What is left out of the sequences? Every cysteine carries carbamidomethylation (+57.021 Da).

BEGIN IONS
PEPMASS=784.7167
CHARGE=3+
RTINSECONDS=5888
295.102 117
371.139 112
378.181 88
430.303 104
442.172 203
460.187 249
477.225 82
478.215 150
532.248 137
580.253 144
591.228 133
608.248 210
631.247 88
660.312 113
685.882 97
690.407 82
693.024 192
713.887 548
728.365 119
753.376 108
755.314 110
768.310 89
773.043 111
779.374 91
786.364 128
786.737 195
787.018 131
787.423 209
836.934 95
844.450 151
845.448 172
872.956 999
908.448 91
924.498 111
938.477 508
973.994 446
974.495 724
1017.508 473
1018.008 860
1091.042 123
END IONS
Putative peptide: GNFSAMGNFGFGIQEHIDLGIK [good]
Calculated mass: 2351.1369 Da | Precursor mass error: -3.6 ppm | Share of listed intensity explained: 66% | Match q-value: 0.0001 | Precursor neutral mass: 2351.128 Da | Residues the ladder does not order: G1-N2, G10-D18, L19-K22
Peak identities:
430.303 → y_4
713.887 → y_13(2+)
787.423 → y_14(2+)
844.450 → y_15(2+)
872.956 → y_16(2+)
938.477 → y_17(2+)
973.994 → y_18(2+)
1017.508 → y_19(2+)
1091.042 → y_20(2+)
608.248 → b_6
460.187 → b_5-NH3
591.228 → b_6-NH3
580.253 → a_6
974.495 → y_18(2+) 13C
1018.008 → y_19(2+) 13C

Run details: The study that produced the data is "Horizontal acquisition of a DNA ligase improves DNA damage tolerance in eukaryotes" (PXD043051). Species sampled: Adineta vaga. Conditions of this sample: material: whole animal soluble protein extract. The proteins were cleaved with trypsin. What were the spectra measured on? timsTOF Pro.